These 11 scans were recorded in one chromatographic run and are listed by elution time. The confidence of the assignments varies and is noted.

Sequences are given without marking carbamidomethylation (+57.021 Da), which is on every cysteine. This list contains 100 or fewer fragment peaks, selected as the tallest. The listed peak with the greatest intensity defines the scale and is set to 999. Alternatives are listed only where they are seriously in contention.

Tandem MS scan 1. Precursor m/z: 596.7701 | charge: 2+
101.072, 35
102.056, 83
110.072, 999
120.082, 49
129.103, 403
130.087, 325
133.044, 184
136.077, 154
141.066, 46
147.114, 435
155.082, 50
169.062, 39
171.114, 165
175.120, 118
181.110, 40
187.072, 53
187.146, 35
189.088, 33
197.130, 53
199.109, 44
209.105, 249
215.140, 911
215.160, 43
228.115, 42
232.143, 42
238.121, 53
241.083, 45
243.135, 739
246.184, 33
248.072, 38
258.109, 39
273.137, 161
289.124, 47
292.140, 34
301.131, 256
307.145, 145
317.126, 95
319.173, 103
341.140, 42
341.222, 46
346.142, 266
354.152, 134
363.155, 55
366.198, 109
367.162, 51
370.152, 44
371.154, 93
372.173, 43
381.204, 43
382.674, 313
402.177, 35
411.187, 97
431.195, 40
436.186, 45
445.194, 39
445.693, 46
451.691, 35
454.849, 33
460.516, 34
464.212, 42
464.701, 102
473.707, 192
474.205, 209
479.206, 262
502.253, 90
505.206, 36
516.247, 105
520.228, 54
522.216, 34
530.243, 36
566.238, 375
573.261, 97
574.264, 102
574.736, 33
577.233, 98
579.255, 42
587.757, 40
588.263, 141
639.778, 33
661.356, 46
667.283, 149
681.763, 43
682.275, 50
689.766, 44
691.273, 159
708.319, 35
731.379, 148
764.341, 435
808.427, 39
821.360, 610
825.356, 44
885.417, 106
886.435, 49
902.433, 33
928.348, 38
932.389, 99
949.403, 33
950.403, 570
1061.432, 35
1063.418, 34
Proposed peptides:
  LQ(deam)EGPTSCSGR (99%)
What each peak is: 102.056 is E immonium | 133.044 is C(cam) immonium | 175.120 is y1+ | 215.140 is a2+ | 232.143 is y2+ | 243.135 is b2+ | 319.173 is y3+ | 372.173 is b3+ | 382.674 is y7++ | 402.177 is y8-H2O++ | 411.187 is y8++ | 479.206 is y4+ | 566.238 is y5+ | 588.263 is precursor-NH3++ | 667.283 is y6+ | 764.341 is y7+ | 821.360 is y8+ | 932.389 is y9-H2O+ | 950.403 is y9+ | 1061.432 is y10-H2O+

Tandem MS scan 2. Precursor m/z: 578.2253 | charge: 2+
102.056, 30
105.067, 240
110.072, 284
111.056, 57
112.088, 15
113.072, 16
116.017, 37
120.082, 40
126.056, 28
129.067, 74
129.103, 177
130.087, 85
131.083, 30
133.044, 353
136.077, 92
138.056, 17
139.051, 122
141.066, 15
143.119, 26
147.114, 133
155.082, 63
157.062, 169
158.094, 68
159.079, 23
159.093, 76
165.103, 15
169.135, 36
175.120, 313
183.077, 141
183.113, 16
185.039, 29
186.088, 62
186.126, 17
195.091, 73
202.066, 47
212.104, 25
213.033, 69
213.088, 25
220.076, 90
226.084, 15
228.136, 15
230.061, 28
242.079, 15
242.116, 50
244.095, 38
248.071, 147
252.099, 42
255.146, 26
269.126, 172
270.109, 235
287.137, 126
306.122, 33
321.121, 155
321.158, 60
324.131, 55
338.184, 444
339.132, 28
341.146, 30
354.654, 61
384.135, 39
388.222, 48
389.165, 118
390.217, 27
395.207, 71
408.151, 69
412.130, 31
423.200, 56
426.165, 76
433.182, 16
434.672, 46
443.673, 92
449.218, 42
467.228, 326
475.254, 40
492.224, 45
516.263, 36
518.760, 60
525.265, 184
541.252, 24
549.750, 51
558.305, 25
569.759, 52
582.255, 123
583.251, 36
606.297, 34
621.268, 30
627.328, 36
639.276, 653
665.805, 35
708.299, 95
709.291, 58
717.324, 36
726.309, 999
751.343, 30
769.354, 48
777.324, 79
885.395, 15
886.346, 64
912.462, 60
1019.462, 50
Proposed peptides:
  (pyro)-QASCSGDEYR (99%)
What each peak is: 102.056 is E immonium | 112.088 is R-NH3 immonium | 131.083 is AS-CO internal | 133.044 is C(cam) immonium | 136.077 is Y immonium | 141.066 is AS-H2O internal | 155.082 is a2+ | 158.094 is y1-NH3+ | 159.079 is AS internal | 175.120 is y1+ | 183.077 is b2+ | 220.076 is SC-CO internal | 230.061 is SC-H2O internal | 242.116 is a3+ | 248.071 is SC internal | 252.099 is b3-H2O+ | 270.109 is b3+ | 321.158 is y2-NH3+ | 338.184 is y2+ | 354.654 is y6-H2O++ | 412.130 is b4-H2O+ | 434.672 is y7-H2O++ | 443.673 is y7++ | 449.218 is y3-H2O+ | 467.228 is y3+ | 582.255 is y4+ | 621.268 is y5-H2O+ | 639.276 is y5+ | 708.299 is y6-H2O+ | 726.309 is y6+ | 886.346 is y7+

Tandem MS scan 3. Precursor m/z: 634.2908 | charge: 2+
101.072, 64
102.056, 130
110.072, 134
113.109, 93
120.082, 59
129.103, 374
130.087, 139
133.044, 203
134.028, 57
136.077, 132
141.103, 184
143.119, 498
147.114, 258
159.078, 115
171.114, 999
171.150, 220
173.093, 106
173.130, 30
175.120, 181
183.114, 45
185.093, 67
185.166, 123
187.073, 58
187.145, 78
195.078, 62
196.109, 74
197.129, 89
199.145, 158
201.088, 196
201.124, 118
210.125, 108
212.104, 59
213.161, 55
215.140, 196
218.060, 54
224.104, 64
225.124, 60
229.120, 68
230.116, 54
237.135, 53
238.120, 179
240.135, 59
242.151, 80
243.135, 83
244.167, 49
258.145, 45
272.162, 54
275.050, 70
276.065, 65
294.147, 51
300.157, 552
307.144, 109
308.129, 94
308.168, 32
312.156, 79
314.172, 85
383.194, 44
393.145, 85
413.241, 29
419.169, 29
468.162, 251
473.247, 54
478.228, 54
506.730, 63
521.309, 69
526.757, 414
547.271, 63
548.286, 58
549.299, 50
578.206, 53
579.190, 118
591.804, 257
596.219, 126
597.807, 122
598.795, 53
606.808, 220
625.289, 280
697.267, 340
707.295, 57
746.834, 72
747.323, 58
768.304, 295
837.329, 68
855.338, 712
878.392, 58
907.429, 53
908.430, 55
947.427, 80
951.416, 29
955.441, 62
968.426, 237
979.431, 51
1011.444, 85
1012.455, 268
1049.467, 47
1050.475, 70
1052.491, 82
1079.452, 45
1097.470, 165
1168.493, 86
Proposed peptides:
  VAELSATQ(deam)CCK (99%)
What each peak is: 102.056 is E immonium | 129.103 is y1-H2O+ | 130.087 is y1-NH3+ | 133.044 is C(cam) immonium | 143.119 is a2+ | 147.114 is y1+ | 171.114 is b2+ | 272.162 is a3+ | 300.157 is b3+ | 307.144 is y2+ | 314.172 is AEL internal | 413.241 is b4+ | 419.169 is y7-H2O++ | 578.206 is y4-H2O+ | 579.190 is y4-NH3+ | 596.219 is y4+ | 625.289 is precursor-H2O++ | 697.267 is y5+ | 768.304 is y6+ | 837.329 is y7-H2O+ | 855.338 is y7+ | 968.426 is y8+ | 1079.452 is y9-H2O+ | 1097.470 is y9+ | 1168.493 is y10+

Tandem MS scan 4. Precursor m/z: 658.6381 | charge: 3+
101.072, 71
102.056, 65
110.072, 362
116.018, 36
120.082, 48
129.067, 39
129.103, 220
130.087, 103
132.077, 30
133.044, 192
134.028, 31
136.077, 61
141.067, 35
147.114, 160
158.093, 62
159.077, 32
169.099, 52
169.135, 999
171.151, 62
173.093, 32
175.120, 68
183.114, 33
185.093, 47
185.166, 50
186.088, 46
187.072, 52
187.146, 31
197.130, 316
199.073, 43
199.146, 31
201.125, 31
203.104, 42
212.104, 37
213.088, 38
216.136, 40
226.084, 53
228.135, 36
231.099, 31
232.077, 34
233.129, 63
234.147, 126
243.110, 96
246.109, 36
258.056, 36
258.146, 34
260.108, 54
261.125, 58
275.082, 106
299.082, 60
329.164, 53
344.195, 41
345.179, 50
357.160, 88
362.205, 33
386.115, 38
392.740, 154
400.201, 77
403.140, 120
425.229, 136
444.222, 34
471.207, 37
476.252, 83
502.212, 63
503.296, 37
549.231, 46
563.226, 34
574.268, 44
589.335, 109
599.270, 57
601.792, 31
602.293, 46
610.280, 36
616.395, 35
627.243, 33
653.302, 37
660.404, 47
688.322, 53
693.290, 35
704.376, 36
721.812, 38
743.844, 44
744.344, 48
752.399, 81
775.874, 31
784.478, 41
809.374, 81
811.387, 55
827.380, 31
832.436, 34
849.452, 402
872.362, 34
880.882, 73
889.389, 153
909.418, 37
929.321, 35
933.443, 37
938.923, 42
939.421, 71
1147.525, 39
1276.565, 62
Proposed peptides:
  PVCNQ(deam)VECHPYLNQSK (90%)
  PVCN(deam)QVECHPYLNQSK (10%)
The peaks do not settle the modification site.
What each peak is (best match): 101.072 is Q immonium | 102.056 is E immonium | 110.072 is H immonium | 129.103 is y1-H2O+ | 130.087 is y1-NH3+ | 133.044 is C(cam) immonium | 136.077 is Y immonium | 147.114 is y1+ | 169.135 is a2+ | 173.093 is y3-NH3++ | 197.130 is b2+ | 216.136 is y2-H2O+ | 228.135 is LN internal | 233.129 is PY-CO internal | 234.147 is y2+ | 243.110 is NQ internal | 260.108 is VC internal | 261.125 is PY internal | 275.082 is CN internal | 329.164 is a3+ | 344.195 is y3-H2O+ | 345.179 is y3-NH3+ | 357.160 is b3+ | 362.205 is y3+ | 425.229 is y7++ | 471.207 is b4+ | 476.252 is y4+ | 563.226 is b9++ | 589.335 is y5+ | 693.290 is b11++ | 743.844 is y12-NH3++ | 744.344 is y12-NH3++ iso1 | 752.399 is y6+ | 809.374 is y13++ | 832.436 is y7-NH3+ | 849.452 is y7+ | 880.882 is y14-NH3++ | 889.389 is y14++ | 938.923 is y15++ | 939.421 is y15++ iso1

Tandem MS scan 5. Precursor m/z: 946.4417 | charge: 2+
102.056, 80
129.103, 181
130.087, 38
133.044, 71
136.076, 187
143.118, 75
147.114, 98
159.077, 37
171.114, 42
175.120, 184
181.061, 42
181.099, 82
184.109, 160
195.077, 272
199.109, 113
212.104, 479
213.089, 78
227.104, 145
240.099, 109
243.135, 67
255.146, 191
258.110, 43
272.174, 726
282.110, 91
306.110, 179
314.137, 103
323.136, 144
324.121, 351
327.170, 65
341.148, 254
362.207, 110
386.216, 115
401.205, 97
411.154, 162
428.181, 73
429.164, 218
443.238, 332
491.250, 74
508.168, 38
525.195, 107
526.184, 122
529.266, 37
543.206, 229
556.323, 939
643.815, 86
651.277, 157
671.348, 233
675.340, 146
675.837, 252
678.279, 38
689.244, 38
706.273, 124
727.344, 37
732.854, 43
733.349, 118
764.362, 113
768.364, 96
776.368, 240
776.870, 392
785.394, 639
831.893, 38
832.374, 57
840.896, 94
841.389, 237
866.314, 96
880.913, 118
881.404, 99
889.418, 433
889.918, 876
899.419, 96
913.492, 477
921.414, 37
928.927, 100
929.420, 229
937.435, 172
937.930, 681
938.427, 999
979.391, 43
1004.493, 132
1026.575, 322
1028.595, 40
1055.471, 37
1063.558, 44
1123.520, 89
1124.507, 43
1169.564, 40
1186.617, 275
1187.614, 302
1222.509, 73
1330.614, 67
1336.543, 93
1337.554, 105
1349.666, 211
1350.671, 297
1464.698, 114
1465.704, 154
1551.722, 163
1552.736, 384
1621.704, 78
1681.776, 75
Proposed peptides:
  NPESN(deam)YCLKNDLGNPR (99%)
What each peak is: 102.056 is E immonium | 133.044 is C(cam) immonium | 136.076 is Y immonium | 143.118 is LG-CO internal | 171.114 is LG internal | 175.120 is y1+ | 184.109 is a2+ | 195.077 is b2-NH3+ | 199.109 is PE-CO internal | 212.104 is b2+ | 227.104 is PE internal | 255.146 is y2-NH3+ | 272.174 is y2+ | 314.137 is PES internal | 323.136 is b3-H2O+ | 324.121 is b3-NH3+ | 341.148 is b3+ | 386.216 is y3+ | 411.154 is b4-NH3+ | 428.181 is b4+ | 429.164 is PESN(deam) internal | 443.238 is y4+ | 525.195 is b5-H2O+ | 526.184 is b5-NH3+ | 543.206 is b5+ | 556.323 is y5+ | 671.348 is y6+ | 675.340 is y11++ | 678.279 is a6+ | 689.244 is b6-NH3+ | 706.273 is b6+ | 732.854 is y12++ | 768.364 is y7-NH3+ | 776.368 is y13++ | 776.870 is y13++ iso1 | 785.394 is y7+ | 831.893 is y14-H2O++ | 832.374 is y14-NH3++ | 840.896 is y14++ | 880.913 is y15-NH3++ | 889.418 is y15++ | 889.918 is y15++ iso1 | 913.492 is y8+ | 937.435 is precursor-H2O++ | 937.930 is precursor-NH3++ | 938.427 is precursor-NH3++ iso1 | 979.391 is b8+ | 1026.575 is y9+ | 1186.617 is y10+ | 1187.614 is y10+ iso1 | 1336.543 is b11+ | 1337.554 is b11+ iso1 | 1349.666 is y11+ | 1350.671 is y11+ iso1 | 1464.698 is y12+ | 1465.704 is y12+ iso1 | 1551.722 is y13+

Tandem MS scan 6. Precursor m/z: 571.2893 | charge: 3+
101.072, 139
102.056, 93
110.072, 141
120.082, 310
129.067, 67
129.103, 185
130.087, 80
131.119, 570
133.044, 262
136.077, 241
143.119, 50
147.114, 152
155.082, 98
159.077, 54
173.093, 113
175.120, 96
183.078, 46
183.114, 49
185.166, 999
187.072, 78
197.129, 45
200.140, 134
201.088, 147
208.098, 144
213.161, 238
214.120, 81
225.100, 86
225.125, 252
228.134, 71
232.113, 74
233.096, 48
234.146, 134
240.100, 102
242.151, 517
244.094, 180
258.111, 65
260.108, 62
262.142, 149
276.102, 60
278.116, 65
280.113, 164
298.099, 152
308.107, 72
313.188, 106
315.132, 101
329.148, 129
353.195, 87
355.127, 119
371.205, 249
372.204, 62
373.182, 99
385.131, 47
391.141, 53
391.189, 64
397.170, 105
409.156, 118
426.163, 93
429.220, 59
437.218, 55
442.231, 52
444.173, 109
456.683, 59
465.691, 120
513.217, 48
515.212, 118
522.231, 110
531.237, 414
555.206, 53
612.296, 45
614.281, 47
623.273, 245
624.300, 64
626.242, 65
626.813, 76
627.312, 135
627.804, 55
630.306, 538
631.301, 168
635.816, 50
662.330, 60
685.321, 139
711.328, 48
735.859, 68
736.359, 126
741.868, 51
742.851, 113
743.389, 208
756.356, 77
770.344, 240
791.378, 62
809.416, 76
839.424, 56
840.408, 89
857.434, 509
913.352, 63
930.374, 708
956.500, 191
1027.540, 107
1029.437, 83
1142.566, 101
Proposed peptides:
  LQAQ(deam)QDAVNIVCHSK (98%)
What each peak is: 101.072 is Q immonium | 110.072 is H immonium | 129.103 is y1-H2O+ | 130.087 is y1-NH3+ | 133.044 is C(cam) immonium | 147.114 is y1+ | 225.125 is b2-NH3+ | 234.146 is y2+ | 242.151 is b2+ | 313.188 is b3+ | 315.132 is QDA internal | 329.148 is QAQ(deam) internal | 353.195 is y3-H2O+ | 371.205 is y3+ | 385.131 is CHS internal | 397.170 is VCH internal | 429.220 is y7++ | 442.231 is b4+ | 444.173 is AQ(deam)QD internal | 531.237 is y4+ | 612.296 is y5-H2O+ | 626.813 is y11-H2O++ | 630.306 is y5+ | 635.816 is y11++ | 685.321 is b6+ | 735.859 is y13++ | 743.389 is y6+ | 756.356 is b7+ | 791.378 is y14-NH3++ | 839.424 is y7-H2O+ | 840.408 is y7-NH3+ | 857.434 is y7+ | 956.500 is y8+ | 1027.540 is y9+ | 1142.566 is y10+
Probable co-eluting peptide: LVCFTMEDK (2+, m/z 571.77): 213.161 is b2+ | 262.142 is y2+ | 623.273 is y5+ | 770.344 is y6+ | 930.374 is y7+ | 1029.437 is y8+

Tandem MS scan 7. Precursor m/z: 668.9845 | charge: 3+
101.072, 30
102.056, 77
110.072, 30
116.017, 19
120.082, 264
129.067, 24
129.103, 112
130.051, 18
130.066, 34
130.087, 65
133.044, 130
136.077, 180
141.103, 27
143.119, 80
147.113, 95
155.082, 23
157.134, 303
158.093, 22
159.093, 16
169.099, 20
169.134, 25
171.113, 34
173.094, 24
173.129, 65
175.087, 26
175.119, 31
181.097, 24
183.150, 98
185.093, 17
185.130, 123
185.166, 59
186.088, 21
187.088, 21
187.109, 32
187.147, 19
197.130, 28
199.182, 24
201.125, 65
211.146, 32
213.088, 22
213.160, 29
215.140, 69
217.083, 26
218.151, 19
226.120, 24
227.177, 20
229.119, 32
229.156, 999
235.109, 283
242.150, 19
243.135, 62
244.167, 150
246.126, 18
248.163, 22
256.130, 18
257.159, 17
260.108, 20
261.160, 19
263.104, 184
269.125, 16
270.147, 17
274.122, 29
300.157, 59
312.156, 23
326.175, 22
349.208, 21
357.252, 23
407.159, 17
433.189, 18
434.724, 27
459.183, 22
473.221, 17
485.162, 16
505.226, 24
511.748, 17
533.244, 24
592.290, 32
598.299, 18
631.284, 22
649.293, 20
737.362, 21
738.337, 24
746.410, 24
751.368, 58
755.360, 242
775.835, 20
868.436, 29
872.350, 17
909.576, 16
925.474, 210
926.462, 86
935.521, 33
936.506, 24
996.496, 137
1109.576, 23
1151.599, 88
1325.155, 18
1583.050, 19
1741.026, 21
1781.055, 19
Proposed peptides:
  DFLQ(deam)GSSCIAGIYNETTK (99%)
What each peak is: 102.056 is E immonium | 120.082 is F immonium | 129.103 is y1-H2O+ | 130.087 is y1-NH3+ | 133.044 is C(cam) immonium | 136.077 is Y immonium | 147.113 is y1+ | 235.109 is a2+ | 242.150 is IAG internal | 248.163 is y2+ | 263.104 is b2+ | 300.157 is LQ(deam)G internal | 349.208 is y3+ | 407.159 is YNE internal | 434.724 is y7++ | 505.226 is b4+ | 592.290 is y5+ | 631.284 is b6-H2O+ | 649.293 is b6+ | 738.337 is y6-NH3+ | 755.360 is y6+ | 868.436 is y7+ | 925.474 is y8+ | 996.496 is y9+ | 1109.576 is y10+

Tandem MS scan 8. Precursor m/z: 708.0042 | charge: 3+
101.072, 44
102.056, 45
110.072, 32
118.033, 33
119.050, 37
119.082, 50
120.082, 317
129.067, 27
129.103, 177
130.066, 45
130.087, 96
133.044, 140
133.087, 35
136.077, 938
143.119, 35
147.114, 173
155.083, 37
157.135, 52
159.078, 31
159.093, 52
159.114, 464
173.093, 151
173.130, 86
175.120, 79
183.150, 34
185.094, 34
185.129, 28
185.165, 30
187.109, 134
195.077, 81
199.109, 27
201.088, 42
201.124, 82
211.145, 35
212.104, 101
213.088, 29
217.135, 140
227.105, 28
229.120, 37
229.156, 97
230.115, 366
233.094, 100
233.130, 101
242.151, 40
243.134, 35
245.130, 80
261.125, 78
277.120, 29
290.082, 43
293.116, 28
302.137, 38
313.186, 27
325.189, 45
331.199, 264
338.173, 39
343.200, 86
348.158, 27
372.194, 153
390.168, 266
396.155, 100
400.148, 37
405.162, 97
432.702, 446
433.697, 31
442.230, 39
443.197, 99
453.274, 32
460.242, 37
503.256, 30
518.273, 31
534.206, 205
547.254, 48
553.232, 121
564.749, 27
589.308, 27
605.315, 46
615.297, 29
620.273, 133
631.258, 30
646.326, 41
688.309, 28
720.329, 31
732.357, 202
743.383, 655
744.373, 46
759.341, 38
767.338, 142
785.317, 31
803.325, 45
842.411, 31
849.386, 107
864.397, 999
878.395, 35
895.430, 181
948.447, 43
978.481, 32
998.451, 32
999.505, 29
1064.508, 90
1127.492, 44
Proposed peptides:
  TQLPYEYYSLPFCQ(deam)PSK (99%)
What each peak is: 101.072 is Q immonium | 102.056 is E immonium | 120.082 is F immonium | 129.103 is y1-H2O+ | 130.087 is y1-NH3+ | 133.044 is C(cam) immonium | 136.077 is Y immonium | 147.114 is y1+ | 173.130 is SL-CO internal | 183.150 is LP-CO internal | 185.094 is PS internal | 199.109 is Q(deam)P-CO internal | 201.124 is SL internal | 211.145 is LP internal | 212.104 is b2-H2O+ | 213.088 is b2-NH3+ | 217.135 is PF-CO internal | 227.105 is Q(deam)P internal | 230.115 is b2+ | 233.130 is PY-CO internal | 242.151 is QL internal | 245.130 is PF internal | 261.125 is PY internal | 290.082 is CQ(deam) internal | 293.116 is YE internal | 313.186 is y3-H2O+ | 325.189 is b3-H2O+ | 331.199 is y3+ | 343.200 is b3+ | 390.168 is PYE internal | 405.162 is PFC internal | 432.702 is y7++ | 442.230 is y4-H2O+ | 460.242 is y4+ | 503.256 is LPYE internal | 534.206 is PFCQ(deam) internal | 553.232 is PYEY internal | 620.273 is y5+ | 631.258 is PFCQ(deam)P internal | 732.357 is b6+ | 767.338 is y6+ | 803.325 is PYEYYS internal | 864.397 is y7+ | 878.395 is b7-NH3+ | 895.430 is b7+ | 1064.508 is y9+

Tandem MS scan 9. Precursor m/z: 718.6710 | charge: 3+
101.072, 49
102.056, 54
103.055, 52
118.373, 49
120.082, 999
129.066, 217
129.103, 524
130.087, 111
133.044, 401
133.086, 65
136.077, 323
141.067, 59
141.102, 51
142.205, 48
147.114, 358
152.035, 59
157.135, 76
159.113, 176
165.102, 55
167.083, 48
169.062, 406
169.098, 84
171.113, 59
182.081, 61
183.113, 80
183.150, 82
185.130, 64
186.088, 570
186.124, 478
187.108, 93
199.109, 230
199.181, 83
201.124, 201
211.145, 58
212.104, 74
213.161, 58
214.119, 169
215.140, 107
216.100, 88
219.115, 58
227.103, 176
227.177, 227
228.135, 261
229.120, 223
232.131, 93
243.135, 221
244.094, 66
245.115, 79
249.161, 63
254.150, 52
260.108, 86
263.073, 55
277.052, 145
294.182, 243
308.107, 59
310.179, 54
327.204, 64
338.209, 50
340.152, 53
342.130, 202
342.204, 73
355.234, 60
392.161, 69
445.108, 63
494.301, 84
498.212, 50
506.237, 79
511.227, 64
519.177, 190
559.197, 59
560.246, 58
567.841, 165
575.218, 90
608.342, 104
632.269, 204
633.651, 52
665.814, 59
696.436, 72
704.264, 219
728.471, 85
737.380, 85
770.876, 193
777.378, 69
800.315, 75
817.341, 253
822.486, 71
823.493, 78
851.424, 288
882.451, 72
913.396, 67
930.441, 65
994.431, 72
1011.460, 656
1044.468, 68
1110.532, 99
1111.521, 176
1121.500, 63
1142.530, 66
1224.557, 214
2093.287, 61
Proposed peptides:
  GQ(deam)CDLELINVCNENSLFK (99%)
What each peak is: 102.056 is E immonium | 120.082 is F immonium | 129.103 is y1-H2O+ | 130.087 is y1-NH3+ | 133.044 is C(cam) immonium | 147.114 is y1+ | 169.062 is b2-H2O+ | 294.182 is y2+ | 327.204 is INV internal | 445.108 is b4-NH3+ | 494.301 is y4+ | 506.237 is y8++ | 575.218 is b5+ | 608.342 is y5+ | 704.264 is b6+ | 737.380 is y6+ | 800.315 is b7-NH3+ | 817.341 is b7+ | 851.424 is y7+ | 913.396 is b8-NH3+ | 930.441 is b8+ | 994.431 is y8-NH3+ | 1011.460 is y8+ | 1044.468 is b9+ | 1110.532 is y9+ | 1224.557 is y10+

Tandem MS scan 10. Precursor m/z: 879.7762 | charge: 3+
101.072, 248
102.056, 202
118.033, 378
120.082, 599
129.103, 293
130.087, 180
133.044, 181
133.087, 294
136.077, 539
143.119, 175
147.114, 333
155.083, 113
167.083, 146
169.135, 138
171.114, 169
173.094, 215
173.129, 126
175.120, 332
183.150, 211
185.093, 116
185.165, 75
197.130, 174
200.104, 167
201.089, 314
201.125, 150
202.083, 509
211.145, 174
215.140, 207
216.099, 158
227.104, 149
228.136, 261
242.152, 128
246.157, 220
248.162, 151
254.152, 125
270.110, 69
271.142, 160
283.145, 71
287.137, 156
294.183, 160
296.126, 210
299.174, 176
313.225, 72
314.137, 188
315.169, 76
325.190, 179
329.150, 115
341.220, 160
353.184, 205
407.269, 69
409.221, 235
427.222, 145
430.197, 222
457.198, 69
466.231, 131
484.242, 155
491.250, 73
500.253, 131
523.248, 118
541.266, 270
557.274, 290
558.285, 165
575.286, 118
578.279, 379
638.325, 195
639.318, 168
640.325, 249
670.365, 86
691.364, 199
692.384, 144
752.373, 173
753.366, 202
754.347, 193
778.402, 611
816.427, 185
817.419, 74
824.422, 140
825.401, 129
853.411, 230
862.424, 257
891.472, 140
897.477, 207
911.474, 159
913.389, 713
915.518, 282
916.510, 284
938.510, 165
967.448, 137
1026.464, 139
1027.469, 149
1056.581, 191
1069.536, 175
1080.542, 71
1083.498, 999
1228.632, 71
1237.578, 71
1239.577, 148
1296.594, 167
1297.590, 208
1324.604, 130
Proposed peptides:
  ELGAFGLQVPSELGGVGLCN(deam)TQYAR (60%)
  ELGAFGLQVPSELGGVGLCNTQ(deam)YAR (35%)
The peaks do not settle the modification site.
What each peak is (best match): 101.072 is Q immonium | 102.056 is a1+ | 120.082 is F immonium | 133.044 is C(cam) immonium | 136.077 is Y immonium | 175.120 is y1+ | 215.140 is a2+ | 228.136 is LGG internal | 242.152 is LGA internal | 246.157 is y2+ | 271.142 is GGVG internal | 296.126 is PSE-H2O internal | 299.174 is GLQ internal | 314.137 is PSE internal | 325.190 is QVP internal | 341.220 is LQV internal | 353.184 is b4-H2O+ | 409.221 is y3+ | 427.222 is PSEL internal | 457.198 is y7++ | 484.242 is PSELG internal | 500.253 is b5-H2O+ | 541.266 is PSELGG internal | 557.274 is b6-H2O+ | 575.286 is b6+ | 638.325 is y5+ | 670.365 is b7-H2O+ | 753.366 is y6+ | 816.427 is b8+ | 853.411 is y16-NH3++ | 897.477 is b9-H2O+ | 913.389 is y7+ | 1026.464 is y8+ | 1027.469 is y8+ iso1 | 1083.498 is y9+ | 1228.632 is b12+ | 1239.577 is y11+ | 1296.594 is y12+ | 1297.590 is y12+ iso1

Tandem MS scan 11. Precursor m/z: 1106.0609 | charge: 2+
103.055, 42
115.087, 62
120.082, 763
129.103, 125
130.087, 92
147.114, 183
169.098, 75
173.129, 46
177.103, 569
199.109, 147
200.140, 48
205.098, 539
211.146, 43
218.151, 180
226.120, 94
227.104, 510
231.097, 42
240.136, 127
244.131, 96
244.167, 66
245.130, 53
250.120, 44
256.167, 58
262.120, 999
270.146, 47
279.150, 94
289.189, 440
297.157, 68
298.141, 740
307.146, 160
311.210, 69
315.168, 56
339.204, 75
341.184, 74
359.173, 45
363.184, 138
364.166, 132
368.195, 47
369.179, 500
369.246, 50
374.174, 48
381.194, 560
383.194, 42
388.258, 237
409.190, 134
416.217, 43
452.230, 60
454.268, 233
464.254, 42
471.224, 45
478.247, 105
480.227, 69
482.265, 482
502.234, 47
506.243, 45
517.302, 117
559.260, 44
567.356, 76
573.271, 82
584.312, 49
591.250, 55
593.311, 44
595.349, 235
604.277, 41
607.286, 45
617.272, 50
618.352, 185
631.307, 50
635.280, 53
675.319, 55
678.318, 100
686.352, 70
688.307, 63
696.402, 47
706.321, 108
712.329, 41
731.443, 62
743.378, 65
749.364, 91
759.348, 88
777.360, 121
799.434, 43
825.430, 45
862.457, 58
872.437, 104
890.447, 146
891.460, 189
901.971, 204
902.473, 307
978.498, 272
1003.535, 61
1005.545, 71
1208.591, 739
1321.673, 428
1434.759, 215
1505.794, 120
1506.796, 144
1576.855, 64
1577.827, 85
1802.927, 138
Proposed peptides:
  GFGFPQ(deam)AALITESCITEVAAK (99%)
What each peak is: 120.082 is F immonium | 129.103 is y1-H2O+ | 130.087 is y1-NH3+ | 147.114 is y1+ | 177.103 is a2+ | 199.109 is PQ(deam)-CO internal | 200.140 is y2-H2O+ | 205.098 is b2+ | 218.151 is y2+ | 227.104 is PQ(deam) internal | 231.097 is TE internal | 245.130 is FP internal | 256.167 is AAL internal | 262.120 is b3+ | 289.189 is y3+ | 298.141 is PQ(deam)A internal | 369.179 is PQ(deam)AA internal | 374.174 is FPQ(deam) internal | 381.194 is a4+ | 388.258 is y4+ | 409.190 is b4+ | 478.247 is a5+ | 482.265 is PQ(deam)AAL internal | 506.243 is b5+ | 517.302 is y5+ | 595.349 is PQ(deam)AALI internal | 617.272 is b6-H2O+ | 618.352 is y6+ | 635.280 is b6+ | 688.307 is b7-H2O+ | 706.321 is b7+ | 749.364 is a8+ | 759.348 is b8-H2O+ | 777.360 is b8+ | 862.457 is a9+ | 872.437 is b9-H2O+ | 890.447 is b9+ | 891.460 is y8+ | 901.971 is y17++ | 902.473 is y17++ iso1 | 978.498 is y9+ | 1003.535 is b10+ | 1208.591 is y11+ | 1321.673 is y12+ | 1434.759 is y13+ | 1505.794 is y14+ | 1506.796 is y14+ iso1 | 1802.927 is y17+

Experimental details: Source organism: Homo sapiens. Enzymatic digestion was performed using trypsin. Note that fragmentation was by HCD.